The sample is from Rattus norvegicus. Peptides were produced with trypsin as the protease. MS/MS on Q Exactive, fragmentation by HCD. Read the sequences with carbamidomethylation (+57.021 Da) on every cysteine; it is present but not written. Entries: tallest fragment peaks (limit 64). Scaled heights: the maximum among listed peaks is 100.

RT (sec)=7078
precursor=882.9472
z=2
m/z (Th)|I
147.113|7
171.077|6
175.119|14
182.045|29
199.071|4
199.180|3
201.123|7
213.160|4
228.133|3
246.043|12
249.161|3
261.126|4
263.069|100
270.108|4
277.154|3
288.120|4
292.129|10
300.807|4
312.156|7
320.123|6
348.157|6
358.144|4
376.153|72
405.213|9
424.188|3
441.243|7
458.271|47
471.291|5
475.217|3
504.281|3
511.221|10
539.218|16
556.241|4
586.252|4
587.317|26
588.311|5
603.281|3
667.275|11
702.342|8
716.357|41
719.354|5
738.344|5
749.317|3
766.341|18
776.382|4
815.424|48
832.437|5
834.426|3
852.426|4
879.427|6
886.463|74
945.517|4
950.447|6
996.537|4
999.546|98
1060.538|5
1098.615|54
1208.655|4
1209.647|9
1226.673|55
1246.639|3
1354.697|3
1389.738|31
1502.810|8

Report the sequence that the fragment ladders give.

A neutral mass of 1763.880 Da follows from the precursor at m/z 882.9472 with charge 2+.

With water plus a proton (19.018) as the starting point, the y ladder from the C-terminus reads:
y1 175.119: +156.101 = R
y 458.271: +283.152 = a gap that fits P + W (order open)
y 587.317: +129.046 = E
y 716.357: +129.040 = E
y 815.424: +99.067 = V
y 886.463: +71.039 = A
y 999.546: +113.083 = L/I
y 1098.615: +99.069 = V
y 1226.673: +128.058 = Q
y 1389.738: +163.065 = Y
y 1502.810: +113.072 = L/I
Taking the last y ion from MH+ leaves 262.08 = a gap that fits D + F, or D + M(+15.99), or M + M (order open)

Stepping through the b ions from the N-terminus, beginning from a proton (1.007):
b2 263.069: +262.062 = a gap that fits D + M(+15.99), or M + M (order open)
b3 376.153: +113.084 = L/I
b4 539.218: +163.065 = Y
b5 667.275: +128.057 = Q
b6 766.341: +99.066 = V
b7 879.427: +113.086 = L/I

That gives [gap 262.062]LYQVLAVEE[gap 283.152]R; these steps do not settle the rest. L = Leu or Ile.

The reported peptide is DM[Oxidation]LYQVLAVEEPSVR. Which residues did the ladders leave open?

The gap of 262.062 is DM[Oxidation], calculated 262.062.
The gap of 283.152 is PSV, calculated 283.153.
The peptide's calculated mass is 1763.876 Da.

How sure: near certain
Fragment annotation: 175.119 = y(1); 458.271 = y(4); 587.317 = y(5); 716.357 = y(6); 815.424 = y(7); 886.463 = y(8); 999.546 = y(9); 1098.615 = y(10); 1226.673 = y(11); 1389.738 = y(12); 1502.810 = y(13); 263.069 = b(2); 376.153 = b(3); 539.218 = b(4); 667.275 = b(5); 766.341 = b(6); 879.427 = b(7); 441.243 = y(4)-17; 1208.655 = y(11)-18; 1209.647 = y(11)-17; 199.071 = b(2)-64; 312.156 = b(3)-64; 358.144 = b(3)-18; 475.217 = b(4)-64; 603.281 = b(5)-64; 702.342 = b(6)-64; 749.317 = b(6)-17; 348.157 = a(3); 511.221 = a(4); 738.344 = a(6); 213.160 = int(VL); 228.133 = int(QV); 249.161 = int(LY-28); 261.126 = int(M[Oxidation]L); 277.154 = int(LY); 292.129 = int(YQ); 405.213 = int(LYQ); 424.188 = int(M[Oxidation]LY); 504.281 = int(LYQV)
Probable second peptide in the scan: FGDLSSVSAIM[Oxidation]GNPQVK (2+), giving 147.113 = y(1); 320.123 = b(3); 471.291 = y(4); 1060.538 = y(10); 1246.639 = y(12)